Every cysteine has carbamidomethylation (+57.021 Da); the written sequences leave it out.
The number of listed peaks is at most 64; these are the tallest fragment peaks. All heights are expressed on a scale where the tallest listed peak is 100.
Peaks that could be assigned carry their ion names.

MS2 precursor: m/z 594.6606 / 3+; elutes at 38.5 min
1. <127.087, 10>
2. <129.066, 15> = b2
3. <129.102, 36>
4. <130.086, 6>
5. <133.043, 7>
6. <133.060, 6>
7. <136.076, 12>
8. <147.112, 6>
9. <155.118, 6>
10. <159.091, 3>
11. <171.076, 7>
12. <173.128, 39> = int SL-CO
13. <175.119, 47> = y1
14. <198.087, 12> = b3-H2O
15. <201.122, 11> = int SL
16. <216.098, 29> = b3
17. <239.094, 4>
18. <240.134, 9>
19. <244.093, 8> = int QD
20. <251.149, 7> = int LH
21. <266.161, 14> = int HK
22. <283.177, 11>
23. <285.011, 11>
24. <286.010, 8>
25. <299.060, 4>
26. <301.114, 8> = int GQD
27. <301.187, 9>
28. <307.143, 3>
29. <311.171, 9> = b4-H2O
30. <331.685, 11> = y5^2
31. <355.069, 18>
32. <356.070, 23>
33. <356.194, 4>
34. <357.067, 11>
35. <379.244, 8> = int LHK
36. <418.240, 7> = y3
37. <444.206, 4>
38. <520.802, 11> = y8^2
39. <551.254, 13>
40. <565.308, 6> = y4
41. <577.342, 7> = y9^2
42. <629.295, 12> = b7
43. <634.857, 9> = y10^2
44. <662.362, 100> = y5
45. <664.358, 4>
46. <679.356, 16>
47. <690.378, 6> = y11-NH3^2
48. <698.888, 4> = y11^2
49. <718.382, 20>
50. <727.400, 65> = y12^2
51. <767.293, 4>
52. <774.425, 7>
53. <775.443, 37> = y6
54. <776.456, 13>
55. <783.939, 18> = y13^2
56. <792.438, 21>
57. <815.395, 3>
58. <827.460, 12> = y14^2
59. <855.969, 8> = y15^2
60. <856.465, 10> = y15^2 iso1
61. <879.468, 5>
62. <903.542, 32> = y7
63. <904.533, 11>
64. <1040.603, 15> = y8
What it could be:
  AGSLGQDLHKIPFKDR: 99%
Monoisotopic mass: 1780.9584 Da | Bond coverage: 14 of 15 | Protein: Protein kinase domain-containing protein (DPMN_108067, A0A9D4K8C6) | Protein positions: 152-167 | Species: Dreissena polymorpha | Precursor neutral mass: 1780.960 Da

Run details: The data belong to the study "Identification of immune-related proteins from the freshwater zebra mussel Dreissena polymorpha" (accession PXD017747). Source species: Dreissena polymorpha. Proteins were cut into peptides with trypsin. The mass spectrometer was Q Exactive HF.